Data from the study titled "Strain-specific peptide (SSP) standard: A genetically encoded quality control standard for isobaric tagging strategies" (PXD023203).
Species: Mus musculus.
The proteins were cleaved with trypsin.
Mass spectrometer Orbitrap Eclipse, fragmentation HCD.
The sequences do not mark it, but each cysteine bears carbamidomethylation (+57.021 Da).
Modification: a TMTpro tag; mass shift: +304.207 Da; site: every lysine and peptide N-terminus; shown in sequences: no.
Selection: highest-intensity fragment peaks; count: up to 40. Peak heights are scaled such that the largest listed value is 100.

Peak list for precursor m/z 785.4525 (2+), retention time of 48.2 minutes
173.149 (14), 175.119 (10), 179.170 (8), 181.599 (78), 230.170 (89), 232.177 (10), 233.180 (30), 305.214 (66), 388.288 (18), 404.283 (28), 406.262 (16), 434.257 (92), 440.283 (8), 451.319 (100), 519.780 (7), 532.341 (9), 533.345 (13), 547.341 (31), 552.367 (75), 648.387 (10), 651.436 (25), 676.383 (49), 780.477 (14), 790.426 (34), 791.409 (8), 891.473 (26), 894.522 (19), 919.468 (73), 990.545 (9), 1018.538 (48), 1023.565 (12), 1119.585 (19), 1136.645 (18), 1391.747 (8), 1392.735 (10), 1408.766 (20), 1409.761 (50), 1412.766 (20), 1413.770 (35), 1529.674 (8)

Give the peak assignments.
451.319 -> y1, 552.367 -> y2, 651.436 -> y3, 780.477 -> y4, 894.522 -> y5, 1023.565 -> y6, 1136.645 -> y7, 434.257 -> b1, 547.341 -> b2, 676.383 -> b3, 790.426 -> b4, 919.468 -> b5, 1018.538 -> b6, 1119.585 -> b7, 406.262 -> a1, 648.387 -> a3, 891.473 -> a5, 990.545 -> a6, 305.214 -> tag ion

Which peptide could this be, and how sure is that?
{"ELENEVTK": 0.99}

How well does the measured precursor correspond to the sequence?
Calculated m/z: 785.4526; error: -0.2 ppm.

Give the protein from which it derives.
Bone marrow stromal antigen 2 (Bst2, Q8R2Q8), residues 123 to 130.

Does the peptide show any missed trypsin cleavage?
No, none.